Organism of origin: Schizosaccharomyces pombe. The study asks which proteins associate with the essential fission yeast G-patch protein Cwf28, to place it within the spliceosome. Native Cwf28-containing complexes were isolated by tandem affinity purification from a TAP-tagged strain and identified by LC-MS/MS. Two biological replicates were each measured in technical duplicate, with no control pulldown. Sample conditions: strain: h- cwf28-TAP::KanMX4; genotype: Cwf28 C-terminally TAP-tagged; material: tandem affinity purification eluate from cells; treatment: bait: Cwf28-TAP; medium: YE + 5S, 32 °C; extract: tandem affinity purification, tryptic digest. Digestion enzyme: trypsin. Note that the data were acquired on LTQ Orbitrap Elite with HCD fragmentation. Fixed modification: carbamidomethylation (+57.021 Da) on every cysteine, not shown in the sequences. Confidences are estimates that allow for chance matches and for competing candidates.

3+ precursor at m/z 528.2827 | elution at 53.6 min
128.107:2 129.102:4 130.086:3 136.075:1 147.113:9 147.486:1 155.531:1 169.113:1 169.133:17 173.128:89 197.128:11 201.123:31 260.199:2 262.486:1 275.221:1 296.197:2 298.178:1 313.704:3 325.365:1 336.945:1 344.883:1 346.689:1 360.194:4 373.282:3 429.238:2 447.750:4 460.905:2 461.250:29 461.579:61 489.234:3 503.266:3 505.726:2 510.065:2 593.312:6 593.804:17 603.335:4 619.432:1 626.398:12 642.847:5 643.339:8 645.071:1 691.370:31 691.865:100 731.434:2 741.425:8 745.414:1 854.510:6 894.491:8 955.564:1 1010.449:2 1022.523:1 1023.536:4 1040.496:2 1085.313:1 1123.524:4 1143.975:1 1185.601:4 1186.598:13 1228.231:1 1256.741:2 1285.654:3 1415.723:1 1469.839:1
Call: SLPVYQ[+0.9840]YKDDLLK
Confidence: 99%
Also possible: none found
Mods: deamidation on Q6 | Elemental formula: C74H115N15O23 | Calculated monoisotopic mass: 1581.8290 Da | Mass error: -1.7 ppm | Explained intensity: 73% | Bonds covered: 10 of 12 | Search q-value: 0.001 | Source protein: Pre-mRNA-splicing factor ATP-dependent RNA helicase-like protein cdc28 (cdc28, Q10752) | Neutral mass: 1581.826 Da | Residues whose order the peaks leave open: S1-L2
Annotation: y11²⁺ = 691.87, a2 = 173.13, y11³⁺ = 461.58, b2 = 201.12, y9²⁺ = 593.80, int PV-CO = 169.13, y9 = 1186.60, int PV = 197.13, y1 = 147.11, y10²⁺ = 643.34, y7 = 894.49, y1-H2O = 129.10, y7²⁺ = 447.75, int PVY = 360.19, y8 = 1023.54, y5 = 603.34, int PVYQ[+0.9840] = 489.23, y3 = 373.28, y1-NH3 = 130.09, y8-H2O²⁺ = 503.27, y6 = 731.43, y2 = 260.20, b3 = 298.18, imm(Y) = 136.08